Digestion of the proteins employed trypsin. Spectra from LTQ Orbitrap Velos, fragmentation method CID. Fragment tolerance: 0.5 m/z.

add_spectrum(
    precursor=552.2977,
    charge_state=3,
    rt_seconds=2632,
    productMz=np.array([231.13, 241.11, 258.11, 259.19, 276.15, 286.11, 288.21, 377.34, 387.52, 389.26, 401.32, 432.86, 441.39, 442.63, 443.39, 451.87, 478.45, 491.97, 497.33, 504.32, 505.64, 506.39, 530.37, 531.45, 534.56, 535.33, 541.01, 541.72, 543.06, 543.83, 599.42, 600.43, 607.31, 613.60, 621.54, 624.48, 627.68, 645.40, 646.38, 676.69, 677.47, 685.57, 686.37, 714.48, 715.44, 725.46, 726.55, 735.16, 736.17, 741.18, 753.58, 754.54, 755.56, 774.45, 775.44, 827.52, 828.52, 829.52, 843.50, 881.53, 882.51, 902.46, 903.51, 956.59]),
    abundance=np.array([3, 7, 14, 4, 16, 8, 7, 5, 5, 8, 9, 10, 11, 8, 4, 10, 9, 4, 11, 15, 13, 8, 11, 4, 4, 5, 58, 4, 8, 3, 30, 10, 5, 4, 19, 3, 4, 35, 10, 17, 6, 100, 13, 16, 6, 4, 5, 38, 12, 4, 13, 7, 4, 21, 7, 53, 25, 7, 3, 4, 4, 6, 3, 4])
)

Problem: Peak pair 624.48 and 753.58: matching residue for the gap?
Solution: The distance between the peaks is 129.10, which fits the residue mass of glutamate (E), 129.04.

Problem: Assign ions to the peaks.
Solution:
288.21: y2
401.32: y3
530.37: y4
645.40: y5
774.45: y6
902.46: y7
451.87: y7++
621.54: y10++
685.57: y11++
735.16: y12++
286.11: b2
624.48: b5
753.58: b6
377.34: b6++
881.53: b7
441.39: b7++
505.64: b8++
258.11: a2
531.45: y4 M+1
646.38: y5 M+1
754.54: b6 M+1
775.44: y6 M+1
903.51: y7 M+1

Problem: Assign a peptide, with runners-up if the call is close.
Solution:
  WVKPIEQEDEILR: 99%